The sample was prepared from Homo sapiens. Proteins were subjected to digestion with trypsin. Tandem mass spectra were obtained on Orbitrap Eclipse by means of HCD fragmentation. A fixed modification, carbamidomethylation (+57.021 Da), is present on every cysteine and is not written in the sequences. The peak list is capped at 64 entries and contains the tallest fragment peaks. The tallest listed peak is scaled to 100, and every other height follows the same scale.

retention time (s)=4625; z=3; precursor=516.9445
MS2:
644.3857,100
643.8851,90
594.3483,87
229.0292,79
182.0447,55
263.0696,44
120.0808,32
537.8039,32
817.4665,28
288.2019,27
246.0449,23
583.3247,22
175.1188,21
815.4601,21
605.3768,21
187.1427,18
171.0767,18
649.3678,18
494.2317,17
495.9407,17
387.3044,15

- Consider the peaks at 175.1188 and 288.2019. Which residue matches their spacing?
  Here the gap is 113.0831, a match for leucine or isoleucine (L/I) with its residue mass of 113.0841.

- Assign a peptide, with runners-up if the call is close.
  DM[+15.9949]VITRPDIGFLR, 99%

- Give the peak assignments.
  120.0808: F immonium, 175.1188: y1+, 263.0696: b2+, 288.2019: y2+, 537.8039: y9++, 594.3483: y10++, 605.3768: y5+, 643.8851: y11++, 644.3857: y11++ 13C, 817.4665: y7+

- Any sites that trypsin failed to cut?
  No site was missed.